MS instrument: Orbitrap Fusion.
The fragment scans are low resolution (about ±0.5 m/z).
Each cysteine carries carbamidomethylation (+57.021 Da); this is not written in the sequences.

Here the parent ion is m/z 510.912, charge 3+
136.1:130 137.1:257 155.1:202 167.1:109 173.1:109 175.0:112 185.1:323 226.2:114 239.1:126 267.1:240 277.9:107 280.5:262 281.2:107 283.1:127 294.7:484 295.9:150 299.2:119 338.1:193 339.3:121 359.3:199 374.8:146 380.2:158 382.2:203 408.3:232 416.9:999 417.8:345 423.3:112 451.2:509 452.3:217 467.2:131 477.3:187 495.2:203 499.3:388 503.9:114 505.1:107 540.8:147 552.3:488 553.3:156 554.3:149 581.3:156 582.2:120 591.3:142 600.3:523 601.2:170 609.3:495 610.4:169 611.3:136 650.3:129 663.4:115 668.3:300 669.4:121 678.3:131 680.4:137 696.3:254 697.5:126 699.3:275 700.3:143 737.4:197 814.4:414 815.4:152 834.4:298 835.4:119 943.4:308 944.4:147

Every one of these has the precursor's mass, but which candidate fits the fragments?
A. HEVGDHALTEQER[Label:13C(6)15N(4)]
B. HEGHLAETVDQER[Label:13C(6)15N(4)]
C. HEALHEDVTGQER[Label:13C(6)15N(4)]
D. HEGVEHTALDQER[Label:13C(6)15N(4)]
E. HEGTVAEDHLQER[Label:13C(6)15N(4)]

Option C: HEALHEDVTGQER[Label:13C(6)15N(4)].

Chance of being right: 99%
Annotated peaks: 167.1 [y1-H2O+] | 185.1 [y1+] | 226.2 [b4++] | 239.1 [a2+] | 267.1 [b2+] | 294.7 [b5++] | 338.1 [b3+] | 359.3 [b6++] | 416.9 [b7++] | 423.3 [a4+] | 451.2 [b4+] | 499.3 [y4+] | 540.8 [y9++] | 600.3 [y5+] | 601.2 [y5+ 13C] | 609.3 [b11++] | 699.3 [y6+] | 700.3 [y6+ 13C] | 814.4 [y7+] | 815.4 [y7+ 13C] | 943.4 [y8+] | 944.4 [y8+ 13C]